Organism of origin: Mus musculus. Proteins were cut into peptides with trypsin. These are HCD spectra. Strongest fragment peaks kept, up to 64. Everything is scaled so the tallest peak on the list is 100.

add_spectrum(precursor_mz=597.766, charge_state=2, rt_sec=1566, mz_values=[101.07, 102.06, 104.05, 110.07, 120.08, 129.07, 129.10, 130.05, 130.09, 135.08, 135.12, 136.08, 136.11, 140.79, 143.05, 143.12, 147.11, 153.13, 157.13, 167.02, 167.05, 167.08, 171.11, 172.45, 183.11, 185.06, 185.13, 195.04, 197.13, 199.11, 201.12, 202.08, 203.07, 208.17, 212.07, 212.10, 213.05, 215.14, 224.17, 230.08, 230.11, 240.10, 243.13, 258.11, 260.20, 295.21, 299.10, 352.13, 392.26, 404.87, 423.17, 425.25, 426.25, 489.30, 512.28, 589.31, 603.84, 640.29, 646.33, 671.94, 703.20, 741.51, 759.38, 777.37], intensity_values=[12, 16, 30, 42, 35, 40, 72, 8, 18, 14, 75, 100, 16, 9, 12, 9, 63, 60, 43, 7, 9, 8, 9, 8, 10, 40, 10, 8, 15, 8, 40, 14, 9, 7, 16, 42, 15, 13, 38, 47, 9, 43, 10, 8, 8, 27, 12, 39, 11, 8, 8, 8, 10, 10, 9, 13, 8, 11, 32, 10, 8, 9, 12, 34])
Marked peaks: 153.13 is y1 +K(+6); 224.17 is y2 +A; 295.21 is y3 +A; 426.25 is y4 +M; 589.31 is y5 +Y; 646.33 is y6 +G; 777.37 is y7 +M; 230.08 is b2 +DN; 135.12 is y1-H2O; 136.11 is y1-NH3; 212.07 is b2-H2O; 213.05 is b2-NH3; 299.10 is b3-H2O; 202.08 is a2; 352.13 is internal-MGY; 423.17 is internal-GYMA; 104.05 is imm(M); 136.08 is imm(Y)
Sequence: DNSTMGYMAAK(+6) - 0.99
Modified residues: a heavy SILAC label on K11
Cleavages seen: 8 of 10
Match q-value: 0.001
Protein match: Heat shock protein HSP 90-alpha (Hsp90aa1, P07901)
Species: Mus musculus
Observed mass: 1193.517 Da
Residues the ladder does not order: D1-N2, S3-T4